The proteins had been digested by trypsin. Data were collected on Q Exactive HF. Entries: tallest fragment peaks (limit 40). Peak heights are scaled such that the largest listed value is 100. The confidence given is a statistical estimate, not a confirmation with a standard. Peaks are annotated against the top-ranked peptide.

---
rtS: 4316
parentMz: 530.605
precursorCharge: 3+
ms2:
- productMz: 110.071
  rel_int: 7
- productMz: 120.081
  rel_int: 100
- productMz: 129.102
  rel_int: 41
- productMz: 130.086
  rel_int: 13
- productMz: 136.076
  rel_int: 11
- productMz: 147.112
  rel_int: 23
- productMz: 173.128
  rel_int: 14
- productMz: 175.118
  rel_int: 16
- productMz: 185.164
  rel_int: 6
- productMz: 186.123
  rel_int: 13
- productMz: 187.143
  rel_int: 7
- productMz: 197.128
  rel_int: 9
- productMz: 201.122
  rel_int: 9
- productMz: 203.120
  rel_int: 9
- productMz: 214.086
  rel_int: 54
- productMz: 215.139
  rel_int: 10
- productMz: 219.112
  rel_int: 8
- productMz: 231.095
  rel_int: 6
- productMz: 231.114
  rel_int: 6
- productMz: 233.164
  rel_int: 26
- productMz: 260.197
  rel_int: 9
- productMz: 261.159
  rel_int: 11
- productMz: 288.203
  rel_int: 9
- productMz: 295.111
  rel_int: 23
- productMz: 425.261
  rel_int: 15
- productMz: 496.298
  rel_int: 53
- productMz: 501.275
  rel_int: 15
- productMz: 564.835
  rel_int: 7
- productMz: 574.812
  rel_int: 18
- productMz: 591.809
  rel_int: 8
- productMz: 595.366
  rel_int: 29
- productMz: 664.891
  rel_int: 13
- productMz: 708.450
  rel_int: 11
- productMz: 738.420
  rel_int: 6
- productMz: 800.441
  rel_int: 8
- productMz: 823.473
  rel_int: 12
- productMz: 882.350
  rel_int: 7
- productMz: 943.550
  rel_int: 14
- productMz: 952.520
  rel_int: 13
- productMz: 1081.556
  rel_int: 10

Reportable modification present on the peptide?
Yes, the peptide carries oxidation on M2.

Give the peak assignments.
- imm H, 110.071
- imm F, 120.081
- y1, 175.118
- LT-CO internal, 187.143
- LT-H2O internal, 197.128
- LT internal, 215.139
- TE internal, 231.095
- b2-CH4SO, 231.114
- y2, 288.203
- b2, 295.111
- y3, 425.261
- y4, 496.298
- y10^2, 591.809
- y5, 595.366
- y6, 708.450
- y7, 823.473
- b7, 882.350
- y8, 952.520
- y9, 1081.556

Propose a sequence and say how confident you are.
FM(ox)LTEEDLVAHLR
Match confidence: near certain

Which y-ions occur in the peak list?
y1, y2, y3, y4, y5, y6, y7, y8, y9 and y10.